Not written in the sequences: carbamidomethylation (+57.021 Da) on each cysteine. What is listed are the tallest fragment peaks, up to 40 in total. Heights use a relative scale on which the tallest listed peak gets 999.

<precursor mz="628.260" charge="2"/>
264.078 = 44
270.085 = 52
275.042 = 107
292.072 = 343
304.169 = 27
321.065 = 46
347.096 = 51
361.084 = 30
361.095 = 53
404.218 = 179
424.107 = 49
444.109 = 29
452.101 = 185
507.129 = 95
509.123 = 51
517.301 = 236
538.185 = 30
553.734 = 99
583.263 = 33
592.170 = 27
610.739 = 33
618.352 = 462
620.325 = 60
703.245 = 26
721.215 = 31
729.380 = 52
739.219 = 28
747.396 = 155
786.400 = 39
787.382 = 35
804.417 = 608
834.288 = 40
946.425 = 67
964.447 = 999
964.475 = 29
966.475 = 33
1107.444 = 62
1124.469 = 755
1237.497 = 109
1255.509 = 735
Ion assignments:
404.218	y3+
517.301	y4+
618.352	y5+
747.396	y6+
804.417	y7+
964.447	y8+
1124.469	y9+
292.072	b2+
452.101	b3+
509.123	b4+
739.219	b6+
729.380	y6-H2O+
786.400	y7-H2O+
787.382	y7-NH3+
946.425	y8-H2O+
1107.444	y9-NH3+
553.734	y9-H2O++
721.215	b6-H2O+
834.288	b7-H2O+
264.078	a2+
424.107	a3+
1255.509	precursor+
321.065	internal CC
347.096	internal CGE
507.129	internal CCGE
Best candidate: MCCGETLTQR 99%
Mods: only the fixed ones | Chemical formula: C47H82N16O18S3 | Calculated monoisotopic mass: 1254.5155 Da | Intensity explained: 89% | Cleavages seen: 7 of 9 | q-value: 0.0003 | Cleavage: one end was not made by the enzyme | Stretches of unproven order: T8-R10

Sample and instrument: enzyme=trypsin.